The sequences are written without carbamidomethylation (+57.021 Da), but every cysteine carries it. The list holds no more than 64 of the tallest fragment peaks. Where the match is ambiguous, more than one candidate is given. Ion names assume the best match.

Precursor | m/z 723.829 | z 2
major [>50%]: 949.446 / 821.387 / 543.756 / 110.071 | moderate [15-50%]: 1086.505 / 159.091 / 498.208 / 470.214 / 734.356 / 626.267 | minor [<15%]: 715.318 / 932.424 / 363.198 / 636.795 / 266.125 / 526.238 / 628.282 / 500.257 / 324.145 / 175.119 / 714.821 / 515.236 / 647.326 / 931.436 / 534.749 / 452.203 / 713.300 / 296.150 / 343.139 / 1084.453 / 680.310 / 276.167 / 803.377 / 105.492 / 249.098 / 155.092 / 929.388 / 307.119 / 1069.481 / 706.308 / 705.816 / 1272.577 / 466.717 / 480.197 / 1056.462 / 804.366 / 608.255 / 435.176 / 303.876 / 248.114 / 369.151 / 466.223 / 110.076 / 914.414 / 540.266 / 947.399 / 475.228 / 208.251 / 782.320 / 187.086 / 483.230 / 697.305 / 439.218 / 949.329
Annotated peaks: 949.446: y8, 821.387: y7, 543.756: y9^2, 110.071: H immonium, 1086.505: y9, 159.091: W immonium, 498.208: b4, 470.214: a4, 734.356: y6, 626.267: b5, 715.318: parent-NH3^2, 932.424: y8-NH3, 363.198: y3, 636.795: y10^2, 266.125: internal-HQ, 628.282: y10-NH3^2, 500.257: y4, 324.145: internal-WH, 175.119: y1, 714.821: parent-H2O^2, 647.326: y5, 931.436: y8-H2O, 534.749: y9-H2O^2, 452.203: internal-WHQ, 713.300: b6, 296.150: internal-WH-CO, 343.139: b3-H2O, 1084.453: b9, 680.310: y11^2, 276.167: y2, 803.377: y7-H2O, 929.388: b8-H2O, 1069.481: y9-NH3, 1272.577: y10, 466.717: y8-NH3^2, 480.197: b4-H2O, 1056.462: a9, 804.366: y7-NH3, 608.255: b5-H2O, 466.223: y8-H2O^2, 947.399: b8, 475.228: y8^2, 782.320: b7-H2O, 483.230: y4-NH3
Suggested sequence: SSWHQSSFHSTR 0.99
Mods: none
Formula: C62H87N21O20
Protein match: Plakophilin-2 (PKP2, Q99959)
Species: Homo sapiens
Observed mass: 1445.643 Da
Residues the ladder does not order: none

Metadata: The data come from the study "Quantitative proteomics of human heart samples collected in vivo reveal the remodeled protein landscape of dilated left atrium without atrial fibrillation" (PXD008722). Source organism: Homo sapiens. Conditions of this sample: material: right atrium biopsy; clinical group: mitral valve regurgitation; fraction: 2. Proteins were digested with trypsin. The peptide ions were fragmented by HCD; the mass spectrometer was Q Exactive.